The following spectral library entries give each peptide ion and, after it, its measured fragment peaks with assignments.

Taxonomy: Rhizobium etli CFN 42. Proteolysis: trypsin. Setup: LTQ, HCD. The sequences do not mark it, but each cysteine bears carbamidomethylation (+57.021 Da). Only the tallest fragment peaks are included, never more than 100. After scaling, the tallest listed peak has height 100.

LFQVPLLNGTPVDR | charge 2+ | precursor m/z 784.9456
110.07=5
119.08=2
120.08=8 [immonium F]
120.18=2
129.11=27
130.07=2
136.08=3
143.12=3
159.09=4
169.13=2
175.12=12 [y1]
178.26=15
183.15=3
200.10=2
200.14=4
201.12=4
211.15=3
212.10=2
215.14=3
228.14=4
230.11=4
232.14=2
233.17=7 [a2]
245.17=2
246.12=3
261.16=9 [b2]
271.19=2
273.12=2 [y2-NH3]
274.12=6
276.14=6
287.22=2
289.12=3
301.12=10
320.13=3
345.16=5
358.25=2
372.16=10
373.22=14
375.20=2 [internal FQV]
389.22=32 [b3]
390.17=7
414.20=10
416.26=2
460.29=2 [a4]
481.31=2
485.25=8
486.27=3 [y4]
488.29=4 [b4]
503.26=3
513.27=6
517.29=4
541.31=7 [y10²⁺]
557.35=2
584.31=3
644.34=4 [y6]
646.33=3
651.31=2
656.42=2
732.45=3
738.35=5
739.34=5
758.38=8 [y7]
769.50=3
775.45=2
777.37=4
837.42=2
838.42=2
840.53=3
848.41=5
850.40=3
871.47=7 [y8]
884.97=2
907.49=3
912.51=5
940.49=4
942.46=2
951.46=6
952.46=8
953.45=3
984.56=3 [y9]
1006.55=3
1011.58=2
1023.52=2
1050.67=24
1062.50=3
1064.55=7
1065.54=12
1070.55=5
1079.56=3
1081.60=100 [y10]
1140.62=3
1178.62=2
1178.73=3
1180.68=9 [b11]
1211.67=5
1292.68=2
1308.74=3 [y12]
1324.74=2
1326.64=2
1457.68=2
Confidence: 99%

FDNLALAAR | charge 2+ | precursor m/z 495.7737
110.07=6
120.08=76 [immonium F]
129.11=16
133.04=3
133.06=3
136.08=6
142.12=3
143.12=3
157.10=2
157.13=3 [internal LA-CO]
158.09=3 [y1-NH3]
171.11=5
175.12=28 [y1]
178.26=20
183.11=2
185.13=3 [internal LA]
185.17=4
187.15=6
191.12=5
200.14=10 [internal NL-CO]
201.12=3
215.14=3
217.10=14
219.11=4
221.13=4
228.14=7 [internal NL]
229.13=3 [y2-NH3]
230.08=4 [internal DN]
235.11=22 [a2]
246.16=9 [y2]
263.10=33 [b2]
270.18=3
276.07=4
283.11=6
296.11=2
299.17=3 [internal NLA]
300.17=3 [y3-NH3]
306.16=4
317.19=22 [y3]
322.19=15
343.16=4 [internal DNL]
349.15=3 [a3]
359.14=3 [b3-H2O]
369.18=3
377.15=34 [b3]
397.17=4
403.23=3
414.20=2 [internal DNLA]
427.20=4
430.28=45 [y4]
437.22=3
445.21=4
462.24=7 [a4]
463.23=6
481.23=3
486.71=3
490.23=4 [b4]
501.32=100 [y5]
511.30=3
516.25=5
526.23=3
550.30=9
570.34=3
571.34=4
574.28=6
579.75=6
590.29=4
606.33=5
607.33=5
614.40=29 [y6]
624.38=3
627.36=5
628.36=8
637.26=3
672.30=5
679.35=9
692.34=3
701.44=2
703.38=3
711.42=6 [y7-NH3]
714.40=6
719.42=7
720.42=9
721.35=6
727.43=4
728.44=55 [y7]
776.43=5
777.42=2
785.38=5
805.43=4
819.48=4
826.45=12 [y8-NH3]
835.39=10
842.40=3
843.47=33 [y8]
852.39=8
854.44=16
875.50=3
876.51=13
998.45=9
Confidence: 99%